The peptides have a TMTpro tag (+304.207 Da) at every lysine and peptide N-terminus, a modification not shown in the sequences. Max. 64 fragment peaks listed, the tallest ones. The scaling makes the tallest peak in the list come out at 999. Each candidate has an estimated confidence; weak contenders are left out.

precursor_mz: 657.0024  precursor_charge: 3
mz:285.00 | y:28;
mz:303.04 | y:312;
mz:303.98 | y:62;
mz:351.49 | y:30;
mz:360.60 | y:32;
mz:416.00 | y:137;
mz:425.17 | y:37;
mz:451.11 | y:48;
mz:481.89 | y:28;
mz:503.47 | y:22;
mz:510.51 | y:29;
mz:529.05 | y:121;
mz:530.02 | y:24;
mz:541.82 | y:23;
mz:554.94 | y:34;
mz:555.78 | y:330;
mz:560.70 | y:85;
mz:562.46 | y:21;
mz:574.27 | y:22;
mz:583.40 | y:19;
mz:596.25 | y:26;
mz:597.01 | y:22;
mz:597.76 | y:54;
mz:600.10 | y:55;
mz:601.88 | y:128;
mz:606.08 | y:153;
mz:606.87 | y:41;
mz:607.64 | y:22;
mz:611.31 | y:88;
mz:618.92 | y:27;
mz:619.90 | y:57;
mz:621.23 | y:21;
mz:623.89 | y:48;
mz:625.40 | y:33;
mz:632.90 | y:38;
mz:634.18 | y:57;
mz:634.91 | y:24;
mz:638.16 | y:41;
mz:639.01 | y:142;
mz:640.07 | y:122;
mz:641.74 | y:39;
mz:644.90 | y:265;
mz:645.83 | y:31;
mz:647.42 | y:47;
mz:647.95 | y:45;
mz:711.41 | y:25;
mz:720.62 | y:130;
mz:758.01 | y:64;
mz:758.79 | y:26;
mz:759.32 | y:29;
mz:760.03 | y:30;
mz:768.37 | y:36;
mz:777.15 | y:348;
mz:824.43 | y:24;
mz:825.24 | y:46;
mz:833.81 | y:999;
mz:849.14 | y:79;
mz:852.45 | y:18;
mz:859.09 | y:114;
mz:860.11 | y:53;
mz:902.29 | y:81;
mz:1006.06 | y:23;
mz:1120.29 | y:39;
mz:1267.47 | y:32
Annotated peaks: y2 303.04 | y3 416.00 | y4 529.05 | y7 859.09 | y8++ 503.47 | y9 1120.29 | y9++ 560.70 | b5 849.14 | b7++ 555.78 | b8++ 606.08 | b10++ 720.62 | b11++ 777.15 | b12++ 833.81 | b13++ 902.29 | y5-H2O 639.01 | y4 iso1 530.02 | y7 iso1 860.11
Top candidate: GEQTENFTTQIIHF (99%)
Precursor error: -3.0 ppm | Matched intensity: 60% | Backbone bonds with an ion: 8 of 13 | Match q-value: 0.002 | Observed mass: 1967.985 Da | Peptide ends: one end was not made by the enzyme

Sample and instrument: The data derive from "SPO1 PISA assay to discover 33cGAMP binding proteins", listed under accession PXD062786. Sample source (organism): Bacillus phage SPO1. The sample: material: phage-infected cell lysate; extract: soluble protein after heat treatment (PISA); multiplexed conditions: buffer control, 3′3′-cGAMP 200 µM, 3′3′-cGG 200 µM; heat gradient 48–58 °C. The proteins underwent trypsin digestion. Instrument: Orbitrap Eclipse; fragmentation: CID. MS2 resolution: low (0.5 m/z tolerance).